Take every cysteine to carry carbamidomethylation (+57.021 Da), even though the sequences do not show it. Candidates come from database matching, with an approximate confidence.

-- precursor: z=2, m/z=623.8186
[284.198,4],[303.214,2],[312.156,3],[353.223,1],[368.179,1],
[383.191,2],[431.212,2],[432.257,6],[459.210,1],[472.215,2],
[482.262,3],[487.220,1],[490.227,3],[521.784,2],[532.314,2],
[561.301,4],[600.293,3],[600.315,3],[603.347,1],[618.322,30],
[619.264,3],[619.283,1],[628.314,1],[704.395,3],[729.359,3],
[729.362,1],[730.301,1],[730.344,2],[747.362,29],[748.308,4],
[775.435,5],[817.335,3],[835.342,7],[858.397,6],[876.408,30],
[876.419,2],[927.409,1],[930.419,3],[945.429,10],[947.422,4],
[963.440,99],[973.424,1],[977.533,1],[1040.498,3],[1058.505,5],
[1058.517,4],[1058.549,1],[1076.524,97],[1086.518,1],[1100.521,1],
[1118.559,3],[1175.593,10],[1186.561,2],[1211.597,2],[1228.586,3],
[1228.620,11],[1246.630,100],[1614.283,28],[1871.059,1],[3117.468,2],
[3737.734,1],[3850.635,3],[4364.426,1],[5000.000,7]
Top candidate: AVLSEEGEERK
Estimated probability: 99%
Mods: none; Precursor error: +2.0 ppm; Cleavages seen: 10 of 10; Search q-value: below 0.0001; Observed mass: 1245.623 Da; Order not shown by the fragments: none
Annotated peaks: 1246.630 [parent] | 963.440 [y8] | 1076.524 [y9] | 876.408 [y7] | 618.322 [y5] | 747.362 [y6] | 945.429 [y8-H2O] | 1175.593 [y10] | 858.397 [y7-H2O] | 432.257 [y3] | 1058.517 [y9-H2O] | 284.198 [b3] | 561.301 [y4] | 482.262 [b5-H2O] | 600.315 [y5-H2O] | 729.359 [y6-H2O] | 472.215 [int(GEER)] | 303.214 [y2] | 730.344 [y6-NH3] | 353.223 [b4-H2O] | 459.210 [int(LSEE)] | 1100.521 [b10]

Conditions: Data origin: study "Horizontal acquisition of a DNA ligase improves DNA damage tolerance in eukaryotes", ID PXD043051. This sample is of Adineta vaga origin. Sample details: material: whole animal soluble protein extract. The protease used was trypsin. Acquired on timsTOF Pro.